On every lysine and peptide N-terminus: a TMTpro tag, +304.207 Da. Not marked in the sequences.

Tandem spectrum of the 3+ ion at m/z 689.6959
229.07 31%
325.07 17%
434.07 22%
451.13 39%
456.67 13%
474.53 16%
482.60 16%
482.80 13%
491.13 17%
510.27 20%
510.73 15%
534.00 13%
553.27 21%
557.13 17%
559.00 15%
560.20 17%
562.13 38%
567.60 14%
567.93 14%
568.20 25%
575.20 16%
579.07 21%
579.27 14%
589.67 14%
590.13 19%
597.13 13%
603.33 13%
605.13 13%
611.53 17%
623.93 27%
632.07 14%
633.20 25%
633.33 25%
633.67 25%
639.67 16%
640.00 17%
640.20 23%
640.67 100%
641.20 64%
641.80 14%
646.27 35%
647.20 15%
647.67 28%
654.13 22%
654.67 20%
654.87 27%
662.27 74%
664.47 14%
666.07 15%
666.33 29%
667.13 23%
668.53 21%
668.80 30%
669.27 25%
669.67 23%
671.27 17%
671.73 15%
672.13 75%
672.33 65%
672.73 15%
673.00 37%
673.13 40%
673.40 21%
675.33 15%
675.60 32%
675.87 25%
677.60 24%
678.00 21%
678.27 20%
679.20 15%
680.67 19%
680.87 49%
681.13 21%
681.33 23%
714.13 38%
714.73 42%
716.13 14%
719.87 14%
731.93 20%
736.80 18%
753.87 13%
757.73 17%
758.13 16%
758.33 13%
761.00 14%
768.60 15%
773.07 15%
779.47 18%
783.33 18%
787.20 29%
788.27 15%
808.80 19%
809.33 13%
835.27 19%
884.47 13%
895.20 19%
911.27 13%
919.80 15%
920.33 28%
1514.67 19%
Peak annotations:
- y2+ +PI, 229.07
- y5+ +PLN, 553.27
- y6+ +S, 640.20
- y7+ +F, 787.20
- b5+, 835.27
- b9++, 640.67
- b10++ +F, 714.73
- b11+ +S, 1514.67
- b11++, 757.73
- b14++ +PLN, 919.80
- y7+ iso1, 788.27
Peptide call: ATENDIANFFSPLNPI (confidence 0.75)

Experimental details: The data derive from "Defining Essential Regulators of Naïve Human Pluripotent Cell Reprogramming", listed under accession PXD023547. The sample is from Homo sapiens. Sample details: material: pluripotent stem cell chromatin; extract: anti-PCGF3+5 chromatin immunoprecipitation (RIME). The protein sample was treated with trypsin for digestion. The measurements used Orbitrap Fusion Lumos as the mass spectrometer and CID for fragmentation. MS2 resolution: low (0.5 m/z tolerance).